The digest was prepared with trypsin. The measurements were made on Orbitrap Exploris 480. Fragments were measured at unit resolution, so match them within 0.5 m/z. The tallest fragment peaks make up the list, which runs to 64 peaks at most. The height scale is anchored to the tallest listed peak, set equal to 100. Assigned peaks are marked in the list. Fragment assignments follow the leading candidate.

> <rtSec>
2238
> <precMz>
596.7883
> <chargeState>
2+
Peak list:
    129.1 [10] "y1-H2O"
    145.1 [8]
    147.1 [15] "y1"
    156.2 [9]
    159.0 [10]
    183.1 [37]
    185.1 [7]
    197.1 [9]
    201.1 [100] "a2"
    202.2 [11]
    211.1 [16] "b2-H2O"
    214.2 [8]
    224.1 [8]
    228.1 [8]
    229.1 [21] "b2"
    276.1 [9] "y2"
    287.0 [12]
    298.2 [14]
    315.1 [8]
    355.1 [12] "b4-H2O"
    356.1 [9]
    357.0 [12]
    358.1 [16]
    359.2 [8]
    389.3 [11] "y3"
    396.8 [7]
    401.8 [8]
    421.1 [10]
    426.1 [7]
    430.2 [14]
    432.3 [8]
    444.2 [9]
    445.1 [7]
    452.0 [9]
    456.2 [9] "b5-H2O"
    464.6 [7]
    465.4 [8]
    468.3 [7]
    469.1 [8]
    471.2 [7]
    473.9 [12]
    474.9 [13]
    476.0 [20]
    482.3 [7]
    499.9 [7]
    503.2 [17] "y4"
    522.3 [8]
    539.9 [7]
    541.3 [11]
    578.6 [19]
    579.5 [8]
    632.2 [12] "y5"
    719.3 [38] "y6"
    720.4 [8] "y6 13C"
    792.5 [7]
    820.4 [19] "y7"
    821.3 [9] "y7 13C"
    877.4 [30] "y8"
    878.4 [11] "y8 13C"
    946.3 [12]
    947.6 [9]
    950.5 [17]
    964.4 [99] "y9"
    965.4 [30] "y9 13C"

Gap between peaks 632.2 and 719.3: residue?
The separation is 87.1, consistent with serine (S) at residue mass 87.0.

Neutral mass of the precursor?
Applying (m/z − 1.00728) × 2 yields 1191.562 Da.

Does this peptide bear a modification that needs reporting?
Nope.

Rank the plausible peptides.
- EVSGTSENLEK: 99%

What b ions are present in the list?
b2.

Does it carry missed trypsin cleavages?
It has none.

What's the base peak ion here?
The ion at m/z 201.1 is a2, corresponding to the first 2 residues (EV), charge 1+, minus CO.